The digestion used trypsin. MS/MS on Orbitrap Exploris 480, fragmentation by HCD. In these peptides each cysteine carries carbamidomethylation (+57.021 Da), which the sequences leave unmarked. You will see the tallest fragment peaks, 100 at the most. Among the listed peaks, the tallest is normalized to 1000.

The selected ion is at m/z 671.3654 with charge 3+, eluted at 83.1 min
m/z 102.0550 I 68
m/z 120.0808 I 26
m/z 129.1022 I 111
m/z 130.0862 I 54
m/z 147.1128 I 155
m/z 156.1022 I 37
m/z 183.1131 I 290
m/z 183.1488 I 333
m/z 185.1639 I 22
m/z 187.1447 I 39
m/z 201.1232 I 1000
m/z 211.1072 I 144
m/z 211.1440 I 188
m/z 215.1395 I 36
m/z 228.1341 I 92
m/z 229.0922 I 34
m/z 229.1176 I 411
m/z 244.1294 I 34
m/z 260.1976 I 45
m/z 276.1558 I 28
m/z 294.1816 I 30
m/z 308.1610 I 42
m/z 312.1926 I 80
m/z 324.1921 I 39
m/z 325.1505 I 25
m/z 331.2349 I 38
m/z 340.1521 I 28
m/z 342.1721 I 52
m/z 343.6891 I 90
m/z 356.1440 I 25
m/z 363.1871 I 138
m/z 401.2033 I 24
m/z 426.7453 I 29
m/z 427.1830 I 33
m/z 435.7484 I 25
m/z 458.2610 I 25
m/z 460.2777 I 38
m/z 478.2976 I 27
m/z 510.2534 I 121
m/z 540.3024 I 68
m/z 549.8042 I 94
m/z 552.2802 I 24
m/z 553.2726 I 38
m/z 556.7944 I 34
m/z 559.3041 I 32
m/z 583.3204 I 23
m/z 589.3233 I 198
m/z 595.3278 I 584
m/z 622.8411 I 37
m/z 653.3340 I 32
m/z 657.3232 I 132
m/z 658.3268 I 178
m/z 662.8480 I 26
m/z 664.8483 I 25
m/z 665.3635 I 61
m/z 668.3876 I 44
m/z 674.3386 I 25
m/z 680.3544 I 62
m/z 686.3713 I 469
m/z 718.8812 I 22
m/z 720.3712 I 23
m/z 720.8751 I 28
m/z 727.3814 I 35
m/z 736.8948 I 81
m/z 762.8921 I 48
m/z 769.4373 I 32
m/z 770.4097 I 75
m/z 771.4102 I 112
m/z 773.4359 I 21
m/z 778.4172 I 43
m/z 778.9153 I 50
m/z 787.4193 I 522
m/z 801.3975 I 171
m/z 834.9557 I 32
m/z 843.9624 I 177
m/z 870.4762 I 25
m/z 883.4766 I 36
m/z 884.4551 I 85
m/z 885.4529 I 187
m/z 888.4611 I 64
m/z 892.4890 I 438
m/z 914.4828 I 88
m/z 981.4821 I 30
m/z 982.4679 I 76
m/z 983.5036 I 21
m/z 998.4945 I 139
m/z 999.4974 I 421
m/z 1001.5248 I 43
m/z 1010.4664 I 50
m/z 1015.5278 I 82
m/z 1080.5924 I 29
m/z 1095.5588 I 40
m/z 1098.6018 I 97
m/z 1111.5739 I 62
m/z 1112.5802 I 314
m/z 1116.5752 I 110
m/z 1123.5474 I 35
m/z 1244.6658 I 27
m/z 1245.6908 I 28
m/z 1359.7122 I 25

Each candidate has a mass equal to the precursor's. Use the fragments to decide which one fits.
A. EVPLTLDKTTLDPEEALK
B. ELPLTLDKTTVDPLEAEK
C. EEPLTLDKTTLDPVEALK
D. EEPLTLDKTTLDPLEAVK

EVPLTLDKTTLDPEEALK, listed as A.

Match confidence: 99%
Fragment assignments: 102.0550 is a1; 129.1022 is y1-H2O; 130.0862 is y1-NH3; 147.1128 is y1; 183.1488 is int(PL-CO); 187.1447 is int(LT-CO); 201.1232 is a2; 211.1072 is b2-H2O; 211.1440 is int(PL); 215.1395 is int(LT); 229.1176 is b2; 244.1294 is int(DK); 260.1976 is y2; 294.1816 is int(PLT-H2O); 308.1610 is b3-H2O; 312.1926 is int(PLT); 331.2349 is y3; 343.6891 is y6++; 356.1440 is int(PEE); 401.2033 is y7++; 427.1830 is int(PEEA); 458.2610 is int(TLDK); 460.2777 is y4; 540.3024 is b5; 549.8042 is b10++; 589.3233 is y5; 595.3278 is y16+++; 622.8411 is y11++; 665.3635 is prec-H2O+++; 680.3544 is y12++; 686.3713 is y6; 736.8948 is y13++; 778.4172 is y14-H2O++; 778.9153 is y14-H2O++ M+1; 787.4193 is y14++; 801.3975 is y7; 834.9557 is y15-H2O++; 843.9624 is y15++; 883.4766 is y16-H2O++; 892.4890 is y16++; 914.4828 is y8; 998.4945 is y9-NH3; 1015.5278 is y9; 1080.5924 is b10-H2O; 1098.6018 is b10; 1116.5752 is y10; 1244.6658 is y11; 1359.7122 is y12
Probably mixed in: EVINNLFFSEK [z=2] - 276.1558 is y2; 363.1871 is y3; 510.2534 is y4; 657.3232 is y5; 770.4097 is y6; 884.4551 is y7; 1111.5739 is y9